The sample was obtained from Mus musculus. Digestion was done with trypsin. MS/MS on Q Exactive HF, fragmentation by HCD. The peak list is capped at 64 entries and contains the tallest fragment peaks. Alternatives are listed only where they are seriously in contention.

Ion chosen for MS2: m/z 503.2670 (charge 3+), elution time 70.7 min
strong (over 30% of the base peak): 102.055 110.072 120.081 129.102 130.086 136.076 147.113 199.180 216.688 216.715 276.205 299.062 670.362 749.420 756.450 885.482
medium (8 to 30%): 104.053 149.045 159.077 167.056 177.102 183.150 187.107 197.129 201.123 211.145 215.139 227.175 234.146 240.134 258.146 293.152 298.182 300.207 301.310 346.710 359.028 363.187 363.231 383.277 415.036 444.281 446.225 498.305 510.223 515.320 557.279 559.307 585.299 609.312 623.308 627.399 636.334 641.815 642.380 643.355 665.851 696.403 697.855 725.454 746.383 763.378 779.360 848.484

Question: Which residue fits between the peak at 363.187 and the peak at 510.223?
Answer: The gap is 147.036, which matches methionine (M) with oxidation, residue mass 147.035.

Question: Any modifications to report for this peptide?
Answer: Yes. Modification list: oxidation on M9.

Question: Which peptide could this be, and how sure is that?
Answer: LIRLMEEIM(+15.99)SEK, 99%

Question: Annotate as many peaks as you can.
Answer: {"102.055": "E immonium", "104.053": "M immonium", "129.102": "y1-H2O", "130.086": "y1-NH3", "147.113": "y1", "199.180": "a2", "227.175": "b2", "258.146": "y2-H2O", "363.187": "y3", "383.277": "b3", "446.225": "y4-CH4SO", "510.223": "y4", "559.307": "y5-CH4SO", "623.308": "y5", "627.399": "b5", "665.851": "y11-CH4SO²⁺", "697.855": "y11²⁺", "756.450": "b6", "885.482": "b7"}

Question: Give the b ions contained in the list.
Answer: b2, b3, b5, b6 and b7.

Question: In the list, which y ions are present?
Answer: y1, y3, y4, y5 and y11.

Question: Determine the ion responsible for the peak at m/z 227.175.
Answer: The peak at m/z 227.175 is the ion b2, which here means the first 2 residues (LI), charge 1+.

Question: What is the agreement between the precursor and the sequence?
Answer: The error is +0.4 ppm relative to the theoretical m/z of 503.2668.